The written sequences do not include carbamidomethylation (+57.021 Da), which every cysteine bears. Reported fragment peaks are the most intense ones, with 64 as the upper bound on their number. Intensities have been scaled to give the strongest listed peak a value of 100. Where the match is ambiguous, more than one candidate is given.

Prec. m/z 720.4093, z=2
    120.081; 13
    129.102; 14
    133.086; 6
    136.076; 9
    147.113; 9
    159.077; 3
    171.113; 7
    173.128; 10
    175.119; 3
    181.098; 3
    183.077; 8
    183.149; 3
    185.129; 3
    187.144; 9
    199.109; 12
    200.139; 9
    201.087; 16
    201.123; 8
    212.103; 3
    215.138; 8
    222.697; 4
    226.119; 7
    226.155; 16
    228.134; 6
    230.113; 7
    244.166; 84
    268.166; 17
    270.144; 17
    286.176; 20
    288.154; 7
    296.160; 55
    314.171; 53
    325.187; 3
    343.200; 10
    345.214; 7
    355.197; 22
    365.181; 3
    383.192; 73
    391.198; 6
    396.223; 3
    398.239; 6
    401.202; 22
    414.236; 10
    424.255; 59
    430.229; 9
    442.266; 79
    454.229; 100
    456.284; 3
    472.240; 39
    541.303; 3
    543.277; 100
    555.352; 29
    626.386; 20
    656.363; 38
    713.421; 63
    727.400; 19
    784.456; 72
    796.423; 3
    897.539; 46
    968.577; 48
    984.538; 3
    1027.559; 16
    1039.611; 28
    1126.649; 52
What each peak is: 454.23 b5-H2O, 543.28 b6, 244.17 y2, 442.27 y4, 383.19 b4-H2O, 784.46 y8, 713.42 y7, 424.26 y4-H2O, 296.16 b3-H2O, 314.17 b3, 1126.65 y12, 968.58 y10, 897.54 y9, 472.24 b5, 656.36 b7, 555.35 y5, 1039.61 y11, 401.20 b4, 286.18 a3, 626.39 y6, 727.40 b8, 270.14 SIS-H2O internal, 226.16 y2-H2O, 201.09 b2, 129.10 y1-H2O, 199.11 PT internal, 173.13 SI-CO internal, 343.20 ISAA internal, 147.11 y1, 201.12 SI internal, 183.08 b2-H2O, 345.21 y3, 288.15 SIS internal, 171.11 PT-CO internal, 230.11 SAA internal, 796.42 b9-H2O, 212.10 SAA-H2O internal, 185.13 AL internal, 159.08 SA internal, 181.10 PT-H2O internal
Best match: (ac)-ASISAALASALPTPK
ID confidence: confident
Other candidates: nothing close
Modifications: acetylation on the N-terminus
Matched intensity: 87%
Bond coverage: 13 of 14
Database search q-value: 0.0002
Measured neutral mass: 1438.804 Da
Residues the ladder does not order: A1-S2

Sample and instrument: This sample is of Verticillium dahliae JR2 origin. Recorded for this sample: strain: JR2; material: mycelium; medium: simulated xylem medium; time: 2 days; extract: GFP pull-down eluate. Protease used: trypsin. These spectra were measured on Q Exactive HF. Fragments with a clear isotope pattern were recalculated as singly charged ions.